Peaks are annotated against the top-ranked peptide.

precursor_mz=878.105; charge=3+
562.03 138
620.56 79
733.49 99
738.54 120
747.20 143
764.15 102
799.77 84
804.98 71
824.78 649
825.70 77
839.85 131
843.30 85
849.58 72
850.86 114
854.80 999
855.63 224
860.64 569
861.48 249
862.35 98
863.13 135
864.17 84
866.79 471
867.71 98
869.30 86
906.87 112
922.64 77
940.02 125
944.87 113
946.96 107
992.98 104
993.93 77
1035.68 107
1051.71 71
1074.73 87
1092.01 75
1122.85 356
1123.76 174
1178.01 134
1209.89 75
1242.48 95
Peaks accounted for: y10++ = 562.03 | y6 = 620.56 | y7 = 733.49 | b13-H2O++ = 747.20 | y14++ = 764.15 | y15++ = 799.77 | b7 = 922.64 | b8 = 1035.68 | y10 = 1122.85 | y10 13C = 1123.76 | y11 = 1209.89
Candidate peptides:
#1 LFTIEQW[Trp->Kynurenin]LATDTSPYELSATVDK - 0.35
Precursor neutral mass: 2631.293 Da

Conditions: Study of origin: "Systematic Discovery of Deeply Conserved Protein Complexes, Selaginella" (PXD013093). Species: Selaginella moellendorffii. Recorded for this sample: run type: fraction series; material: green tissue; extract: native protein extract, size exclusion chromatography; fraction: SEC fraction 05. The protease used was trypsin. MS instrument: Orbitrap Fusion Lumos. Low-resolution MS/MS; allow 0.5 m/z on fragment masses.